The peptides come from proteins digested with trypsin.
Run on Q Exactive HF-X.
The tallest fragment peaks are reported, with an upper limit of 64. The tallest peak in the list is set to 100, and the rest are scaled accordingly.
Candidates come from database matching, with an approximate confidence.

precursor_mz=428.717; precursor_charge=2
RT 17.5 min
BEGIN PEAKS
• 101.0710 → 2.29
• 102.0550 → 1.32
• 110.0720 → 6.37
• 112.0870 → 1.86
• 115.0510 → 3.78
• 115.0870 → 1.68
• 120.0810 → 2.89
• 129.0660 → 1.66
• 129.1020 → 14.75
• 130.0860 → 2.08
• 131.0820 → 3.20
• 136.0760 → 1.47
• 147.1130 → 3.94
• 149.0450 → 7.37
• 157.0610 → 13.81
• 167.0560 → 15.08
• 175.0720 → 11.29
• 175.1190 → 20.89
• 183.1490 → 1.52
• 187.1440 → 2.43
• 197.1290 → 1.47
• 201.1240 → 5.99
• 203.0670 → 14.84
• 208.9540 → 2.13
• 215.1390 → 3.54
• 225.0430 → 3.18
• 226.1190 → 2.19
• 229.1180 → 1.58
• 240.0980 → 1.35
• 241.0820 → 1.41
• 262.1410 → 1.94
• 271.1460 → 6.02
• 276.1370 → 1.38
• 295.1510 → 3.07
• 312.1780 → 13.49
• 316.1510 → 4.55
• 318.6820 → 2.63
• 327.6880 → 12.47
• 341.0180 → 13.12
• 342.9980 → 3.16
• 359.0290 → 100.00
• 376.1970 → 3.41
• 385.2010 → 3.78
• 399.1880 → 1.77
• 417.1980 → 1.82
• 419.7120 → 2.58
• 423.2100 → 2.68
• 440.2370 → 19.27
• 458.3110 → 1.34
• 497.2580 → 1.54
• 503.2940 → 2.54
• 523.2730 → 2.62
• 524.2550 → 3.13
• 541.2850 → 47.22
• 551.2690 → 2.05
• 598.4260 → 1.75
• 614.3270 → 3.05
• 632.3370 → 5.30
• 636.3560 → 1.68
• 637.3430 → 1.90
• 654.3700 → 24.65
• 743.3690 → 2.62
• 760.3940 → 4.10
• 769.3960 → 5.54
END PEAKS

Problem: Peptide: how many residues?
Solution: It has 7 residues.

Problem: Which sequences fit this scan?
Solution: SDLTQHR, very high

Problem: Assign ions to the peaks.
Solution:
m/z 541.29: y_4
m/z 654.37: y_5
m/z 175.12: y_1
m/z 440.24: y_3
m/z 203.07: b_2
m/z 312.18: y_2
m/z 327.69: y_5++
m/z 175.07: a_2
m/z 110.07: imm H
m/z 271.15: y_4++
m/z 201.12: int DL-CO
m/z 769.40: y_6
m/z 316.15: b_3
m/z 385.20: y_6++
m/z 215.14: int LT
m/z 376.20: y_6-H2O++
m/z 524.26: y_4-NH3
m/z 295.15: y_2-NH3
m/z 423.21: y_3-NH3
m/z 318.68: y_5-H2O++
m/z 523.27: y_4-H2O
m/z 419.71: precursor-H2O++
m/z 187.14: int LT-CO
m/z 101.07: imm Q
m/z 262.14: y_4-H2O++
m/z 637.34: y_5-NH3
m/z 112.09: imm R-NH3
m/z 417.20: b_4
m/z 399.19: b_4-H2O
m/z 636.36: y_5-H2O
m/z 229.12: int DL
m/z 197.13: int LT-H2O